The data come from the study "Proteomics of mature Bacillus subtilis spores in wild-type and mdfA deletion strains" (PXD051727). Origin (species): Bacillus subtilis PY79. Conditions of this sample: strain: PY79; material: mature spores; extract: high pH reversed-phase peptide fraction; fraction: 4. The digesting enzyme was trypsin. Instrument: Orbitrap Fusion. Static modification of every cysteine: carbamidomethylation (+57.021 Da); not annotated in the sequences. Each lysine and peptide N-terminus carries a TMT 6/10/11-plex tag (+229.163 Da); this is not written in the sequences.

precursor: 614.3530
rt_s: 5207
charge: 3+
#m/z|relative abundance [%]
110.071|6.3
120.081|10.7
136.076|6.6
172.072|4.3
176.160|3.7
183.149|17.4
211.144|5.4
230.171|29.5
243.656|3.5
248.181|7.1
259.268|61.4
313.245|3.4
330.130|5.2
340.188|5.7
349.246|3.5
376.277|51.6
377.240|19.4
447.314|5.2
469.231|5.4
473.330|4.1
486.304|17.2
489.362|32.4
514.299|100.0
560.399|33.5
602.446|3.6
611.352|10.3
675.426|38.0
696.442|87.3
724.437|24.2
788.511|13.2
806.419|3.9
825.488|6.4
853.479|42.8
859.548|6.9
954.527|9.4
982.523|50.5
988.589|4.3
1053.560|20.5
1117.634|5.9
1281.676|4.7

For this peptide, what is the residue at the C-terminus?
K = lysine.

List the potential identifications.
FHPIEEALDALK
Reliability: 90%
Runners-up: none found

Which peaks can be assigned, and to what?
110.071 Imm-H
120.081 Imm-F
183.149 internal PI-28
211.144 internal PI
230.171 cleaved tag
330.130 internal EEA
340.188 internal PIE
349.246 a_1
376.277 y_1
377.240 b_1
469.231 internal PIEE
486.304 a_2
489.362 y_2
514.299 b_2
560.399 y_3
611.352 b_3
675.426 y_4
696.442 a_4
724.437 b_4
788.511 y_5
825.488 a_5
853.479 b_5
859.548 y_6
954.527 a_6
982.523 b_6
988.589 y_7
1053.560 b_7
1117.634 y_8
1281.676 b_9

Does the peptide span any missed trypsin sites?
Zero.

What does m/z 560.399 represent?
That peak, m/z 560.399, is y_3: the last 3 residues (ALK), charge 1+.

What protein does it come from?
Riboflavin biosynthesis protein RibBA (ribBA, P17620), residues 2 to 13.

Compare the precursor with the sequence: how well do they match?
The error is -7.0 ppm, given a calculated m/z of 614.3573.